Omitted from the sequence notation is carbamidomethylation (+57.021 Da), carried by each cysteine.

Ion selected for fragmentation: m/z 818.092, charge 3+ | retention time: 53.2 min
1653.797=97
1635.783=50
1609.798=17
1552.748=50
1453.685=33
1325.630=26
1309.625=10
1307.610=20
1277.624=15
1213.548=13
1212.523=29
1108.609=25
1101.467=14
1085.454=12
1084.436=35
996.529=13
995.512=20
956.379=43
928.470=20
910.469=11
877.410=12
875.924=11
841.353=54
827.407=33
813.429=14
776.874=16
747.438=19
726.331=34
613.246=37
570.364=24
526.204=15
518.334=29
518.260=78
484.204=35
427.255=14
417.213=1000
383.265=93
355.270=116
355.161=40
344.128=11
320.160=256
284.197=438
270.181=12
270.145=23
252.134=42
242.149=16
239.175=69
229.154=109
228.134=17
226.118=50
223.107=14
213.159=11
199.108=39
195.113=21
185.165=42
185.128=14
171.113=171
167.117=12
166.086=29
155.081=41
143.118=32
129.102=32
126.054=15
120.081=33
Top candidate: VALVPQEEELDDQKIQVTPPGF (confidence 90%)
Modifications: none
Chemical formula: C110H174N26O37
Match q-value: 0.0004
From protein: X-ray repair cross-complementing protein 6 (XRCC6, P12956)
Protein positions: 411-432
Measured neutral mass: 2451.254 Da
Residues the ladder does not order: V1-A2, P5-E9, L10-V17
Fragment ions:
120.081  Imm-F
143.118  a2
155.081  int. PG
166.086  y1
167.117  int. PP-CO
171.113  b2
185.128  int. AL
185.165  int. LV-CO
195.113  int. PP
199.108  int. TP
213.159  int. LV
223.107  y2
226.118  int. PQ
228.134  int. QV
242.149  int. IQ
252.134  int. PPG
284.197  b3
320.160  y3
355.161  int. PQE
355.270  a4
383.265  b4
417.213  y4
484.204  int. PQEE
518.260  y5
613.246  int. PQEEE
726.331  int. PQEEEL
995.512  b9

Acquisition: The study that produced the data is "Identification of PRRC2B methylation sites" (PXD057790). Sample: Homo sapiens. Recorded for this sample: strain: HEK 293T; extract: chymotrypsin digest. Proteins were subjected to digestion with chymotrypsin. Peptides were fragmented with HCD and the spectra were recorded on Q Exactive.